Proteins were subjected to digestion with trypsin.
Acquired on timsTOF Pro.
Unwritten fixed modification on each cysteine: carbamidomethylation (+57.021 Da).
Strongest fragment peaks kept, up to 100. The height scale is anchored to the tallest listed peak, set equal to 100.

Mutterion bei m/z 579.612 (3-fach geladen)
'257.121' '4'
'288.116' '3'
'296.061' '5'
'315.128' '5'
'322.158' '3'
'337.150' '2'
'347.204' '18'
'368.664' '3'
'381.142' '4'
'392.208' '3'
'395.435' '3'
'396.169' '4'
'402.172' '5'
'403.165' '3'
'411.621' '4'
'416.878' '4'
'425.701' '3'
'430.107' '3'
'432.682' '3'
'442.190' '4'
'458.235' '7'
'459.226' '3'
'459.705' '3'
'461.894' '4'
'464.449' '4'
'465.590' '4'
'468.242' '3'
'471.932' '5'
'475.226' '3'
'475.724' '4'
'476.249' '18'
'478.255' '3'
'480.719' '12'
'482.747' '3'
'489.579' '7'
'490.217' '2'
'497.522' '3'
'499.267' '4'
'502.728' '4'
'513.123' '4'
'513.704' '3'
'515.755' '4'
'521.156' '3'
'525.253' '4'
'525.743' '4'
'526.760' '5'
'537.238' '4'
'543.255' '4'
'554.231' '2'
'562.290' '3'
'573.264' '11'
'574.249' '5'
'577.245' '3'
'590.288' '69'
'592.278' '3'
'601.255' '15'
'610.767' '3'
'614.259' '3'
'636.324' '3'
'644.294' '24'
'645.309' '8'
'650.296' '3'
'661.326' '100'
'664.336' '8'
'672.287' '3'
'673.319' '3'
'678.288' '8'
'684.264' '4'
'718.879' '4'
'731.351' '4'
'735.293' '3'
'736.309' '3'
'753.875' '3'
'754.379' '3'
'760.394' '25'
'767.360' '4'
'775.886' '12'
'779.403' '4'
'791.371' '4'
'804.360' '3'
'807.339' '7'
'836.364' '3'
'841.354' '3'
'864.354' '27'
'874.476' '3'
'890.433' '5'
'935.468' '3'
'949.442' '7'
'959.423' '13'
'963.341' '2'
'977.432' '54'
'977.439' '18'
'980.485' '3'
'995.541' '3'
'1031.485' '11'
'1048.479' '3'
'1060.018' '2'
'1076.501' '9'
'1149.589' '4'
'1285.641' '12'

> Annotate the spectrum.
* 347.204 = y3
* 476.249 = y4
* 590.288 = y5
* 661.326 = y6
* 760.394 = y7
* 1149.589 = y10
* 775.886 = y13²⁺
* 288.116 = b3
* 864.354 = b7
* 432.682 = b7²⁺
* 977.439 = b8
* 1076.501 = b9
* 458.235 = y4-H2O
* 459.226 = y4-NH3
* 573.264 = y5-NH3
* 644.294 = y6-NH3
* 322.158 = y6-H2O²⁺
* 767.360 = y13-NH3²⁺
* 959.423 = b8-H2O
* 949.442 = a8
* 315.128 = internal-ANE

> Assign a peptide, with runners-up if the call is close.
* GETYHFELVANETAR: firm

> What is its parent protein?
6,7-dimethyl-8-ribityllumazine synthase 2 (ribH2, Q9A8J4), residues 80 to 94.

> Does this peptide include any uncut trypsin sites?
No site was missed.